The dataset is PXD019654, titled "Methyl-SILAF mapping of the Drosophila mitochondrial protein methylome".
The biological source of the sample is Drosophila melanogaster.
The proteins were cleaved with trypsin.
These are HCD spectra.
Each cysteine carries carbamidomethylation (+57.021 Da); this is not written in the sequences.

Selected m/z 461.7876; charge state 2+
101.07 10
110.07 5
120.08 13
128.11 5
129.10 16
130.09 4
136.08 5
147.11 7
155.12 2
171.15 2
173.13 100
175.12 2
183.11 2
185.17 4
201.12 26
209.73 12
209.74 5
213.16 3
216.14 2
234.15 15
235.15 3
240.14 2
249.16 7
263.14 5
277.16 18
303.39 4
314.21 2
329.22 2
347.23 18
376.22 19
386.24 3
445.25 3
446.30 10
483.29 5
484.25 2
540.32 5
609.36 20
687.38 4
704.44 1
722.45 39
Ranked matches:
1. TVIYVLSK - high
Formula: C44H75N9O12
Theoretical neutral mass: 921.5535 Da
Precursor error: +7.7 ppm
Intensity explained: 80%
Backbone bonds with an ion: 6 of 7
Residues whose order the peaks leave open: T1-V2
Peak assignments: y1-H2O at 129.10 | y1-NH3 at 130.09 | immonium Y at 136.08 | y1 at 147.11 | a2 at 173.13 | b2-H2O at 183.11 | internal-VI-CO at 185.17 | b2 at 201.12 | internal-VI at 213.16 | y2-H2O at 216.14 | y2 at 234.15 | internal-YV-CO at 235.15 | internal-IY-CO at 249.16 | internal-YV at 263.14 | internal-IY at 277.16 | b3 at 314.21 | y3-H2O at 329.22 | y3 at 347.23 | internal-VIY at 376.22 | y4 at 446.30 | y5 at 609.36 | y6-H2O at 704.44 | y6 at 722.45